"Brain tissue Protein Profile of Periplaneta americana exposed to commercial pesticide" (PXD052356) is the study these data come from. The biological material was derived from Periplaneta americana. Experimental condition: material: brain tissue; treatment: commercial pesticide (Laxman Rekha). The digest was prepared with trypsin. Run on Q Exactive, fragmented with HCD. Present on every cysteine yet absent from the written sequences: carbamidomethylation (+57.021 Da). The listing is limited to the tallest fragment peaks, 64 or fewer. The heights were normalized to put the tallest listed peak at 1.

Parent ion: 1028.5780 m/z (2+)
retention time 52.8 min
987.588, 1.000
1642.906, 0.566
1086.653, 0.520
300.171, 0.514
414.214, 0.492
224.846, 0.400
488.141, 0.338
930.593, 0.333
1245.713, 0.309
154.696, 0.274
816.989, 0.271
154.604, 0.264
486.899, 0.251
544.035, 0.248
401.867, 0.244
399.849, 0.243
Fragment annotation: 930.59 y8; 987.59 y9; 1086.65 y10; 1642.91 y16; 300.17 b2; 414.21 b3
Interpretation: LWNPVMASAVGVVSILLMR
Conf.: 90%
Modifications: none
Theoretical neutral mass: 2055.1373 Da
Precursor mass error: +2.0 ppm
Bond coverage: 5 of 18
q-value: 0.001
From protein: NADH dehydrogenase [ubiquinone] 1 subunit C2 (ANN_10269, A0ABQ8TNM6)
Location: 41-59
Precursor neutral mass: 2055.141 Da
Order taken from the database: L1-W2, P4-A9, V12-R19